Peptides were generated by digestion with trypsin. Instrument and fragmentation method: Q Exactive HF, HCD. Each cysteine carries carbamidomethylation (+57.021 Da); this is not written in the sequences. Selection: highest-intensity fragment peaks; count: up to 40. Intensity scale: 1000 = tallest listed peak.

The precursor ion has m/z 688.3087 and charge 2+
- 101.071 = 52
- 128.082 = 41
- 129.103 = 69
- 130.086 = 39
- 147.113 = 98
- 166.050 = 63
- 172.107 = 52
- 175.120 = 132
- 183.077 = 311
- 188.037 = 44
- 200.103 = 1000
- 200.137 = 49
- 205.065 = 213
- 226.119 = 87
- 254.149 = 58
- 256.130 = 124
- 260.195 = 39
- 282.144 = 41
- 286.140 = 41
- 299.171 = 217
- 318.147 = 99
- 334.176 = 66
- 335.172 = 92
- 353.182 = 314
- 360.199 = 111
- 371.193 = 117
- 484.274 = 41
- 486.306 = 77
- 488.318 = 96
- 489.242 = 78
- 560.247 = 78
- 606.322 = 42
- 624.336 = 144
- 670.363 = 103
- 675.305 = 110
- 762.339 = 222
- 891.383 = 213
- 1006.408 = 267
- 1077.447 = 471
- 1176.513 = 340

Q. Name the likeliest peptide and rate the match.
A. AQVADESGEEGQR
Probability: 99%
Other contenders: -

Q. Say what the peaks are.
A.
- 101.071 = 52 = Imm-Q
- 128.082 = 41 = none
- 129.103 = 69 = none
- 130.086 = 39 = none
- 147.113 = 98 = none
- 166.050 = 63 = none
- 172.107 = 52 = a2
- 175.120 = 132 = y1
- 183.077 = 311 = b2-17
- 188.037 = 44 = none
- 200.103 = 1000 = b2
- 200.137 = 49 = none
- 205.065 = 213 = none
- 226.119 = 87 = none
- 254.149 = 58 = none
- 256.130 = 124 = none
- 260.195 = 39 = none
- 282.144 = 41 = b3-17
- 286.140 = 41 = internal-VAD
- 299.171 = 217 = b3
- 318.147 = 99 = none
- 334.176 = 66 = none
- 335.172 = 92 = none
- 353.182 = 314 = b4-17
- 360.199 = 111 = y3
- 371.193 = 117 = none
- 484.274 = 41 = none
- 486.306 = 77 = none
- 488.318 = 96 = none
- 489.242 = 78 = y4
- 560.247 = 78 = none
- 606.322 = 42 = none
- 624.336 = 144 = none
- 670.363 = 103 = none
- 675.305 = 110 = y6
- 762.339 = 222 = y7
- 891.383 = 213 = y8
- 1006.408 = 267 = y9
- 1077.447 = 471 = y10
- 1176.513 = 340 = y11

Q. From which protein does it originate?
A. ABC transporter domain-containing protein (pmp-1, Q18597, Caenorhabditis elegans), residues 417 to 429.